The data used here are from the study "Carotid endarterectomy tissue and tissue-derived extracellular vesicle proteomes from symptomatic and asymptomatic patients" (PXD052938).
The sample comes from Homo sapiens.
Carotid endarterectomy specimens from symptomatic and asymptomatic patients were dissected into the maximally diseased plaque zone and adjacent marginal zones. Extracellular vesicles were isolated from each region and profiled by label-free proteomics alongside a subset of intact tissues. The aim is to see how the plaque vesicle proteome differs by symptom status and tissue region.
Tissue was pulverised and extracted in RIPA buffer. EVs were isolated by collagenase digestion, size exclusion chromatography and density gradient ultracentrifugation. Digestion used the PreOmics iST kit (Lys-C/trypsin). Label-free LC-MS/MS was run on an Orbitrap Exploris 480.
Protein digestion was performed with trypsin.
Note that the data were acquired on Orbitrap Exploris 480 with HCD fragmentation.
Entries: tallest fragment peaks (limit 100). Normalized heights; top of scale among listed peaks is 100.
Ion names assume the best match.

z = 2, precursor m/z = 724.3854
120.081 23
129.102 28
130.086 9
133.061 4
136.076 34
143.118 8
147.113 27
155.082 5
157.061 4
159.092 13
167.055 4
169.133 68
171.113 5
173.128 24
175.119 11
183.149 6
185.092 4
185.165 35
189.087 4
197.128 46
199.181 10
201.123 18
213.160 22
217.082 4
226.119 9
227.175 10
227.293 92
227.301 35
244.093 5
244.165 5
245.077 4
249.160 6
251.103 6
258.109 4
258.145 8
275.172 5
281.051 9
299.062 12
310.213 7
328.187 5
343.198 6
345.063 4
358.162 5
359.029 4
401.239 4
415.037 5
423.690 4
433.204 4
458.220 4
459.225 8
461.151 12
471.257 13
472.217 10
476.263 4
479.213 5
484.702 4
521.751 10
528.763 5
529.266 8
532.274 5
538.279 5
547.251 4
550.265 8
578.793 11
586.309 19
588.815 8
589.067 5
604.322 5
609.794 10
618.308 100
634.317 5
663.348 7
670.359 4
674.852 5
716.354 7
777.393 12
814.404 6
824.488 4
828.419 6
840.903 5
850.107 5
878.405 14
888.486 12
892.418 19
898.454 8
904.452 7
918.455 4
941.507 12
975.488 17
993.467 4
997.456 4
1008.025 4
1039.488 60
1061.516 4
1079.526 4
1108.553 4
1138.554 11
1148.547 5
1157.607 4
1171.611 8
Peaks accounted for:
147.113: y1
275.172: y2
550.265: y4
663.348: y5
777.393: y6
892.418: y7
1039.488: y8
1138.554: y9
618.308: y10^2+
674.852: y11^2+
213.160: b2
310.213: b3
129.102: y1-H2O
130.086: y1-NH3
258.145: y2-NH3
828.419: y7-CH4SO
975.488: y8-CH4SO
1171.611: y10-CH4SO
586.309: y10-CH4SO^2+
609.794: y10-NH3^2+
185.165: a2
459.225: int PVFD
120.081: immonium F
Leading candidate: VLPVFDNLM(ox)QQK (prob. 0.99)
Molecular formula: C65H106N16O19S
Precursor mass error: +1.5 ppm
Explained intensity: 38%
Species: Homo sapiens
Observed mass: 1446.756 Da